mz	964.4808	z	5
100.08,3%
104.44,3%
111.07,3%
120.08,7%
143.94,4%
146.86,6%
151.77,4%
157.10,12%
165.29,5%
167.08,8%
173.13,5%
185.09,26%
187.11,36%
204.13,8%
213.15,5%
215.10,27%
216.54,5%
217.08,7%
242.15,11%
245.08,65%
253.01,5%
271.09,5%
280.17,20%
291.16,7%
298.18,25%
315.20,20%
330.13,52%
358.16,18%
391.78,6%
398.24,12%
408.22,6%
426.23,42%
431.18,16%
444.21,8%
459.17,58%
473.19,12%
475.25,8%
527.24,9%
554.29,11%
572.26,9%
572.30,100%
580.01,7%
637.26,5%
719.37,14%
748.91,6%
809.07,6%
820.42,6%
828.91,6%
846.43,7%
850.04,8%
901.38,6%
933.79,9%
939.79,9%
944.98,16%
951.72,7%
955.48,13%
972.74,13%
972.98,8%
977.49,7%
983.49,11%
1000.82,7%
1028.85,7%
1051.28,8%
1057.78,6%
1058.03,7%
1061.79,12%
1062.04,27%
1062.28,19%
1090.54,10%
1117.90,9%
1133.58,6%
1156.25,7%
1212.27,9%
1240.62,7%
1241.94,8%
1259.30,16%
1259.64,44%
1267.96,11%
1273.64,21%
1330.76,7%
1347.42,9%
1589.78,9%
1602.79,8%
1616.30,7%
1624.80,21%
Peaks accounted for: nothing assigned
Hits: unidentified
Precursor neutral mass: 4817.368 Da

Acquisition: The sample originates from Homo sapiens. The sample: run type: fraction series; material: purified dynactin complex from brain; treatment: BS3 crosslinking; dose: 1.5 mM BS3; time: 2 hours crosslinking at 4 °C; extract: peptide size exclusion crosslink enrichment; fraction: SEC fraction 9. Digestion: trypsin. The instrument was Orbitrap Fusion Lumos.